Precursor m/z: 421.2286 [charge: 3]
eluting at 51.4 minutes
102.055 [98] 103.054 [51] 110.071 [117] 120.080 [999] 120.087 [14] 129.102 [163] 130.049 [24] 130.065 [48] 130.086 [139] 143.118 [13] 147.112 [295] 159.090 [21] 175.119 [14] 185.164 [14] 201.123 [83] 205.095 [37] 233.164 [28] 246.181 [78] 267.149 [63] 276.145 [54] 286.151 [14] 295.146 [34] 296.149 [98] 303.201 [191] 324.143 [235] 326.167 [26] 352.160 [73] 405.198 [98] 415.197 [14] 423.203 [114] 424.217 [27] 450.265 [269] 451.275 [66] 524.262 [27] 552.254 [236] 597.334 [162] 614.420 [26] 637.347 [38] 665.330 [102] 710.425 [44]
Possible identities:
* HWVELFFGVK (99%)
PTMs: none
Formula: C64H88N14O13
Share of listed intensity explained: 83%
Neutral mass: 1260.664 Da
Assigned peaks: 102.055 -> imm E, 110.071 -> imm H, 120.080 -> imm F, 129.102 -> y1-H2O, 130.086 -> y1-NH3, 147.112 -> y1, 159.090 -> imm W, 205.095 -> int. FG, 246.181 -> y2, 286.151 -> int. WV, 296.149 -> a2, 303.201 -> y3, 324.143 -> b2, 352.160 -> int. FFG, 405.198 -> b3-H2O, 415.197 -> int. WVE, 450.265 -> y4, 524.262 -> a4, 552.254 -> b4, 597.334 -> y5, 665.330 -> b5, 710.425 -> y6

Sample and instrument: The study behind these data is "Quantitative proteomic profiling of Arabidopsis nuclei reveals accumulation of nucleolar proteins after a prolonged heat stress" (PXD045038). Taxon: Arabidopsis thaliana. The sample: strain: Col-0; material: seedling nuclei; time: 15-day-old seedlings; medium: MS medium with 1% sucrose; extract: nuclear protein extract. Digestion: trypsin. Data were collected on Q Exactive Plus.